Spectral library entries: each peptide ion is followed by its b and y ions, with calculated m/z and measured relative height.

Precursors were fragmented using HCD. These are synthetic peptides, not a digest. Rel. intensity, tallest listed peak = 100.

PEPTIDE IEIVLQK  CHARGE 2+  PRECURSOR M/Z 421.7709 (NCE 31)
147.113 56 y1
243.134 97 b2
275.171 32 y2
356.218 5 b3
388.255 40 y3
455.286 12 b4
487.324 53 y4
600.408 100 y5
729.451 62 y6

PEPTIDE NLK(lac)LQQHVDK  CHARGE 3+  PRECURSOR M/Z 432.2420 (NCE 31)
147.113 77 y1
228.134 23 b2
249.637 1 y4++
262.140 64 y2
313.666 2 y5++
361.208 36 y3
377.696 5 y6++
399.229 2 b6++
428.250 20 b3
434.238 31 y7++
498.267 32 y4
534.296 100 y8++
541.334 5 b4
590.838 9 y9++
626.326 25 y5
669.393 1 b5
754.384 39 y6
867.468 34 y7
1067.584 1 y8

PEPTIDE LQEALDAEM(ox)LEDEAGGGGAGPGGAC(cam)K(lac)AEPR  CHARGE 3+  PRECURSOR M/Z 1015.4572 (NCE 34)
175.119 25 y1
242.150 28 b2
272.172 100 y2
371.193 10 b3
401.214 17 y3
442.230 13 b4
472.251 19 y4
586.280 39 y11++
670.341 8 b6
672.367 11 y5
960.457 12 y8
1017.456 38 b9
1017.478 28 y9
1171.552 63 y11
1299.611 13 y13
1356.632 13 y14
1413.654 7 y15
1470.675 7 y16

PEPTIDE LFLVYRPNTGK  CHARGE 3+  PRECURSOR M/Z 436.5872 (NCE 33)
147.113 25 y1
204.134 18 y2
261.160 55 b2
305.182 9 y3
418.225 16 y7++
419.225 6 y4
467.759 39 y8++
516.278 22 y5
524.301 36 y9++
597.835 7 y10++
672.379 15 y6
835.442 100 y7
934.510 69 y8
1047.595 9 y9

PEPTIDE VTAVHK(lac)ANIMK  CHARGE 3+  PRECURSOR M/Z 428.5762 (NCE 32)
147.113 68 y1
201.123 27 b2
278.153 34 y2
391.237 3 y3
447.246 1 b8++
457.250 62 y7++
503.788 3 b9++
505.280 8 y4
506.784 13 y8++
508.288 7 b5
542.303 39 y9++
576.317 21 y5
592.826 100 y10++
708.404 1 b6
776.433 45 y6
893.484 3 b8
913.492 37 y7
1006.568 2 b9
1012.561 3 y8

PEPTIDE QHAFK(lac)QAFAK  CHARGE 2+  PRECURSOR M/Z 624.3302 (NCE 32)
147.113 59 y1
218.150 30 y2
266.125 21 b2
337.162 24 b3
342.677 14 b5++
365.218 18 y3
436.255 25 y4
484.230 12 b4
551.277 1 b9++
560.301 38 y9++
564.314 24 y5
684.346 6 b5
764.430 35 y6
812.405 3 b6
883.442 10 b7
911.499 59 y7
982.536 100 y8
1101.548 4 b9

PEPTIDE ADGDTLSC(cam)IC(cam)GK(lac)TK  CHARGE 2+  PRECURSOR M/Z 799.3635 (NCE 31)
147.113 95 y1
187.071 89 b2
244.093 43 b3
248.160 58 y2
359.120 90 b4
448.277 42 y3
460.167 92 b5
505.298 100 y4
573.251 57 b6
660.284 13 b7
938.443 6 y7
1025.475 5 y8
1354.634 37 y11
1526.682 31 y13